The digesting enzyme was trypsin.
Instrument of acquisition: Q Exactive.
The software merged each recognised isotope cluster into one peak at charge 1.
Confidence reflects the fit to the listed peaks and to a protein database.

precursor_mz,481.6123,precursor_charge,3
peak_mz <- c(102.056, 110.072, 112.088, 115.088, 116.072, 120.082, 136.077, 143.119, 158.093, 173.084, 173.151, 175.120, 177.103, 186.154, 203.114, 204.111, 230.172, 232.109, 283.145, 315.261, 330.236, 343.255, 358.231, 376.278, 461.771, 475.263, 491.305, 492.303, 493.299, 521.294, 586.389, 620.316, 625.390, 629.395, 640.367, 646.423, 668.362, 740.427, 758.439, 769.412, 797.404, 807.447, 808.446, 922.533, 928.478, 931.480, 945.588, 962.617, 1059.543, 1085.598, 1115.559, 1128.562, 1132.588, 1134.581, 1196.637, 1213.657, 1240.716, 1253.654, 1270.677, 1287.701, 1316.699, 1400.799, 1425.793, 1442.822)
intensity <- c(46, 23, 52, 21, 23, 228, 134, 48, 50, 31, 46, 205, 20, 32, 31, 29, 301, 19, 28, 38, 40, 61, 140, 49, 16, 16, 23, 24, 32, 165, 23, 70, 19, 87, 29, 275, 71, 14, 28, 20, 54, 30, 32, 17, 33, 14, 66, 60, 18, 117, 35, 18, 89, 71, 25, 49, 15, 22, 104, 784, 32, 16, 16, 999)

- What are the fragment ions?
    175.120 y_1
  646.423 y_4
  922.533 y_6
  461.771 y_6^2
  1085.598 y_7
  358.231 b_1
  521.294 b_2
  668.362 b_3
  797.404 b_4
  158.093 y_1-NH3
  629.395 y_4-NH3
  758.439 y_5-NH3
  330.236 a_1
  493.299 a_2
  640.367 a_3
  769.412 a_4
  1442.822 precursor
  102.056 imm. E
  112.088 imm. R-NH3
  120.082 imm. F
  136.077 imm. Y
  230.172 intact tag

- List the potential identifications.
  (tmt)-QYFEGGK(tmt)R
Confidence in the match: 95%
Runners-up: none

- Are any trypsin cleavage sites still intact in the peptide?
  1; cleavage was missed after K7.

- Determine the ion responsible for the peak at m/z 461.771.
  m/z 461.771 is identified as y_6^2, representing the last 6 residues (FEGGKR), charge 2+.